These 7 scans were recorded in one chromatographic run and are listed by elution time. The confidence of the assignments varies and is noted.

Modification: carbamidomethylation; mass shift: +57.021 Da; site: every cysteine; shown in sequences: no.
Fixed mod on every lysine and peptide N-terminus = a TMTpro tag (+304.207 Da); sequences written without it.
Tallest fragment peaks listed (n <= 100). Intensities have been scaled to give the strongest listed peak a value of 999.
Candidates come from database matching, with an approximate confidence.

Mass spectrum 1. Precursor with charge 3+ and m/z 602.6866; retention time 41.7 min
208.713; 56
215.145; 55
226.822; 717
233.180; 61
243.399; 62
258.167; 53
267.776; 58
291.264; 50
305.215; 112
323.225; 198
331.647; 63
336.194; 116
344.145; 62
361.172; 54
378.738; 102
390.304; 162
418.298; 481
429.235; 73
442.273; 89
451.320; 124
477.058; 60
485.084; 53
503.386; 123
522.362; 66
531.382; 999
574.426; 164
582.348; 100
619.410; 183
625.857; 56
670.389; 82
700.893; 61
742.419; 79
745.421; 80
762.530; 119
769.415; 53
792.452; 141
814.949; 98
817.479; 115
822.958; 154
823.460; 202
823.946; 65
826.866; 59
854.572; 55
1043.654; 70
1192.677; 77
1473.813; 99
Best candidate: unidentified

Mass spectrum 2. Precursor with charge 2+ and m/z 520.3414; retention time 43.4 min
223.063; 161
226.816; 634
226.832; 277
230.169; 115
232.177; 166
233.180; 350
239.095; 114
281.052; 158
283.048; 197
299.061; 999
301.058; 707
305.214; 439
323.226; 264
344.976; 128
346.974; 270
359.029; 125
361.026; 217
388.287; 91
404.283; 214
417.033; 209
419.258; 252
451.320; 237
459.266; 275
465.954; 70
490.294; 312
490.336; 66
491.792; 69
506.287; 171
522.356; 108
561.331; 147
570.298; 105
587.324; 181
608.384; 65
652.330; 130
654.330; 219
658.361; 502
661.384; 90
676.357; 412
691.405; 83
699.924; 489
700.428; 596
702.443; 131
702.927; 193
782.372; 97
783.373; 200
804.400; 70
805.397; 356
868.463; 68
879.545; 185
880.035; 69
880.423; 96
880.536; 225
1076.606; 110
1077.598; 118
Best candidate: unknown
A peptide near this m/z would explain some peaks: NAADEVAQGNLR/3 at m/z 521.28, with y4 459.266, b2 490.294, b3 561.331, y5 587.324, y6 658.361, b4 676.357, b5 805.397

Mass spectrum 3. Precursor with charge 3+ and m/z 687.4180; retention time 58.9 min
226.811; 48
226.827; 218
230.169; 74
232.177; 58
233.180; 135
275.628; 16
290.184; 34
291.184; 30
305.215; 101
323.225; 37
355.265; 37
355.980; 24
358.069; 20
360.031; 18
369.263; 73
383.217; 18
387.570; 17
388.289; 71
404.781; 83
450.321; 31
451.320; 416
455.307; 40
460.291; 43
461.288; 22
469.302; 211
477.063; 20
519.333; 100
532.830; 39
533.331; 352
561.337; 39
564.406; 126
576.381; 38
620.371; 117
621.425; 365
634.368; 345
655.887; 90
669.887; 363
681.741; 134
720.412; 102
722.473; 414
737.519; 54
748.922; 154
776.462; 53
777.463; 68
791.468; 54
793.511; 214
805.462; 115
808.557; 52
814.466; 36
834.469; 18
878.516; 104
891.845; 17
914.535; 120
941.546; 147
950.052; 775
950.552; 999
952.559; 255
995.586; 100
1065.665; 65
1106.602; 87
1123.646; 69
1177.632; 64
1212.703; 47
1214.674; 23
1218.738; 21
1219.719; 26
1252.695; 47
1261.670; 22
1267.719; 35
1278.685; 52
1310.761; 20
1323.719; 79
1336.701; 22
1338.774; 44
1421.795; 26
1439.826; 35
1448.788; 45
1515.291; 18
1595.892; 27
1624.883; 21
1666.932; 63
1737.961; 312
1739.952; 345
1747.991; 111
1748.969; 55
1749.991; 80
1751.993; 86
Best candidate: no peptide assigned

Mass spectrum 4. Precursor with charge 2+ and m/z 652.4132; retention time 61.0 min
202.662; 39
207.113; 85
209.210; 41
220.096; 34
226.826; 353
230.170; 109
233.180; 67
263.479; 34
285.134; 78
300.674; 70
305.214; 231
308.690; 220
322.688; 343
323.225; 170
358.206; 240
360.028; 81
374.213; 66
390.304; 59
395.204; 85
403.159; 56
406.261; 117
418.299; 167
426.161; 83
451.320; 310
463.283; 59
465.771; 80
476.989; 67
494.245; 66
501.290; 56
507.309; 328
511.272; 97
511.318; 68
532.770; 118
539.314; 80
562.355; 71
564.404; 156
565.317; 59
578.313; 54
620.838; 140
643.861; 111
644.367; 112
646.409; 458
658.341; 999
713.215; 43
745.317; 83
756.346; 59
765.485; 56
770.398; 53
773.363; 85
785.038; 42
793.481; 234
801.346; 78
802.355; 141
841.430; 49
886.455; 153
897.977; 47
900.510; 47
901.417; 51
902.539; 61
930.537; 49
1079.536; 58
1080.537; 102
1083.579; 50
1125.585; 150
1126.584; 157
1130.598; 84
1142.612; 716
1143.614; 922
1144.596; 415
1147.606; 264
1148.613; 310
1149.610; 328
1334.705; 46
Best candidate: no reliable match
A peptide near this m/z would explain some peaks: LLDFHAQR/2 at m/z 652.38, with y3 374.213, y4 511.272, b3 646.409, y5 658.341, b4 793.481, y7 886.455, b5 930.537

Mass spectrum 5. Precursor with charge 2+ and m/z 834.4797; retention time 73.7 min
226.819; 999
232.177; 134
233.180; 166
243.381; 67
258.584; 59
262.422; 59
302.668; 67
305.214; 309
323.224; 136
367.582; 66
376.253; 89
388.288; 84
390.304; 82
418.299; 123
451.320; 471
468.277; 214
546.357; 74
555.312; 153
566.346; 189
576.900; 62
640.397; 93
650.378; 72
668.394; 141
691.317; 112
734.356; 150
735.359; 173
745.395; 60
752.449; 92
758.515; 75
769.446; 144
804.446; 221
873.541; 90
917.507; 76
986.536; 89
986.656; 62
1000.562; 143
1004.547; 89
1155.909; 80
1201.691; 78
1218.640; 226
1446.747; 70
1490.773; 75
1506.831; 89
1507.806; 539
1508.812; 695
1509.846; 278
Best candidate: YSITFSVDK
Confidence: fairly high
Alternatives: none found
Mods: only the fixed ones
Elemental formula: C65[13C]14H124N12[15N]4O22
Intensity explained: 27%
Backbone bonds with an ion: 7 of 8
From protein: EcxA zinc-binding domain-containing protein (Bd3137, Q6MIL8)
Order taken from the database: S6-V7
Fragment matches: y1 451.320, cleaved tag 305.214, b1 468.277, y2 566.346, b2 555.312, b4 769.446, y6 1000.562, b3 668.394, a3 640.397, y4 752.449, b3-H2O 650.378

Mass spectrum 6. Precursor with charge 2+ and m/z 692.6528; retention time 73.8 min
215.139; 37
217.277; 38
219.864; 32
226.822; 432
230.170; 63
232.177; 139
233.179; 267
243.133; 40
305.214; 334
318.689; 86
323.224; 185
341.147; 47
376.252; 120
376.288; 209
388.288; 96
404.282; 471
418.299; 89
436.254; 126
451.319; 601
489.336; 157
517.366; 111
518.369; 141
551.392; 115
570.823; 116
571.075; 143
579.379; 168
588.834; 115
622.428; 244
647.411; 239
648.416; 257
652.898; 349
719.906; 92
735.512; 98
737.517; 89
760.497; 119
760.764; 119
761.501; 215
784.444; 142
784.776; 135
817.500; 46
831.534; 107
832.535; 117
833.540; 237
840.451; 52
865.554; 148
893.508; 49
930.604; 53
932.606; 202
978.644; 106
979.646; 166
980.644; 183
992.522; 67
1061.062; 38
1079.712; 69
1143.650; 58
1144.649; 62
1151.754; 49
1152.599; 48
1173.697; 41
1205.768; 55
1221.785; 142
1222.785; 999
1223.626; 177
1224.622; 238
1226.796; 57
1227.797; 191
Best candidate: not identified

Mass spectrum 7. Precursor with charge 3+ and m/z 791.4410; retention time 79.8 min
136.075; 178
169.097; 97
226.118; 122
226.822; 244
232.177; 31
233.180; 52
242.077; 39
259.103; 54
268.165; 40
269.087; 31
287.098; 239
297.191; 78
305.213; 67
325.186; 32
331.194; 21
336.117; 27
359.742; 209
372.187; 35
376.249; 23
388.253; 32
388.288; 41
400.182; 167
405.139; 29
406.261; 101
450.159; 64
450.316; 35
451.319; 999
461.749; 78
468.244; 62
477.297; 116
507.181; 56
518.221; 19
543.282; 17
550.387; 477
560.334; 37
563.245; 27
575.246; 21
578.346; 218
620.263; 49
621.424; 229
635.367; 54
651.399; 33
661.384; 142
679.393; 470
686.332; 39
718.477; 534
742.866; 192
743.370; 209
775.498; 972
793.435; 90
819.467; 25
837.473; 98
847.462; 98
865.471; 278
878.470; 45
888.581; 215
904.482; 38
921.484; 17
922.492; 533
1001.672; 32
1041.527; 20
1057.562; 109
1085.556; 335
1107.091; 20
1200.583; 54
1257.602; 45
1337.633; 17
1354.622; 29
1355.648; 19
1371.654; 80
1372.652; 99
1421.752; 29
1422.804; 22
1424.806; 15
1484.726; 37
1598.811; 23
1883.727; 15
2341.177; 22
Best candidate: no reliable match

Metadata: This one is from Bdellovibrio bacteriovorus HD100. Protease for the digest: trypsin. Run on Orbitrap Fusion Lumos.